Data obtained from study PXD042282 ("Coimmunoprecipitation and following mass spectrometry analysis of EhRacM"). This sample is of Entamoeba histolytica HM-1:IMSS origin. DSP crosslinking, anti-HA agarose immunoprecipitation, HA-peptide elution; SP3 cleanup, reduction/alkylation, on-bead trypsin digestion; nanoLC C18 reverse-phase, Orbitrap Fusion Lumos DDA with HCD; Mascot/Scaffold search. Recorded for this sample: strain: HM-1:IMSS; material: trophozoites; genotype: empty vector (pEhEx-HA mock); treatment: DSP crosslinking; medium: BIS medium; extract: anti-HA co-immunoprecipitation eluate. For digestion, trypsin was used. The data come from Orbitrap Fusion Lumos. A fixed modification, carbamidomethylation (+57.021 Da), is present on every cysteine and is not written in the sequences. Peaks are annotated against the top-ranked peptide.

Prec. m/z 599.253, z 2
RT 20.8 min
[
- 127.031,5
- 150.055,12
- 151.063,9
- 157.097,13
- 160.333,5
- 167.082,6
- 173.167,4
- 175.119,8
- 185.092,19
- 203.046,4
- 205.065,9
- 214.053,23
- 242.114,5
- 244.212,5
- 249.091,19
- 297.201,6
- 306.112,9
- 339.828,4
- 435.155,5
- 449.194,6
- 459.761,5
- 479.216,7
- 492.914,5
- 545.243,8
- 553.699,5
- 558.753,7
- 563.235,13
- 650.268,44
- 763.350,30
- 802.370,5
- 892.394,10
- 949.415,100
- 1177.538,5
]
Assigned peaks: 175.119 -> y1 | 449.194 -> y3 | 563.235 -> y4 | 650.268 -> y5 | 763.350 -> y6 | 892.394 -> y7 | 949.415 -> y8 | 249.091 -> b2 | 306.112 -> b3 | 435.155 -> b4 | 185.092 -> b2-CH4SO | 242.114 -> b3-CH4SO | 205.065 -> internal M(ox)G
Proposed peptide: TM(ox)GELSNNCR (0.99)
Modified residues: oxidation on M2; Chemical formula: C44H76N16O19S2; Backbone bonds with an ion: 7 of 9; Protein match: Uncharacterized protein (EHI_151680, C4LSK9); Neutral mass: 1196.491 Da; Stretches of unproven order: T1-M2, N8-C9